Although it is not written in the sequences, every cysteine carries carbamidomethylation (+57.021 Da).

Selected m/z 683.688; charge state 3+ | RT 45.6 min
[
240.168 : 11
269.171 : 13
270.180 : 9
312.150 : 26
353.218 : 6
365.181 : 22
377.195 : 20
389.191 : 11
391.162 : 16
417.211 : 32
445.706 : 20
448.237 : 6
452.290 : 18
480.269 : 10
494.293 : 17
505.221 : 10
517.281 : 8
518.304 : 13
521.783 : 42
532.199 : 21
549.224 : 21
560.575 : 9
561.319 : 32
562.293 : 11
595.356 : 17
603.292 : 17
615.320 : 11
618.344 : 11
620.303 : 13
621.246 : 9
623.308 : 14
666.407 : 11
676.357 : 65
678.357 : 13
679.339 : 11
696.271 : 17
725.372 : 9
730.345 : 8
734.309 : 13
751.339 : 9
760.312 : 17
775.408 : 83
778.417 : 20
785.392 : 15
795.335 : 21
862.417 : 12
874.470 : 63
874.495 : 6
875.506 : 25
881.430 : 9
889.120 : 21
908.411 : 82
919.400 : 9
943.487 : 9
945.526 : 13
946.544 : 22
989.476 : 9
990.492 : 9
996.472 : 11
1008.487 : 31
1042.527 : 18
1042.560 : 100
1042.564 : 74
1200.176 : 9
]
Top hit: VLM[Oxidation]QDFTGVPAVVDLAAMR, probability 0.99
Modifications: oxidation on M3
Calculated monoisotopic mass: 2048.0435 Da
Source protein: Aconitate hydratase (acnA, A0A0H3CE29)
Species: Caulobacter vibrioides
Residues the ladder does not order: V1-D5, F6-G8, A17-R19
Matched peaks:
775.408 → y7
908.411 → b8
1042.564 → y10
676.357 → y6
874.470 → y8
521.783 → y10 2+
561.319 → y5
377.195 → y3
603.292 → b5
391.162 → internal QDF
945.526 → y9
270.180 → internal AVV
943.487 → b9-CH4SO
989.476 → b9-H2O
448.237 → y4

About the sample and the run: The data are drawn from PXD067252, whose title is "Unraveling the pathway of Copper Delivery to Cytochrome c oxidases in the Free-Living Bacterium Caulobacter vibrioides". Source species: Caulobacter vibrioides NA1000. Sample details: strain: NA1000; material: whole cells. Cleavage enzyme: trypsin. Measurements were performed with timsTOF Pro as the instrument.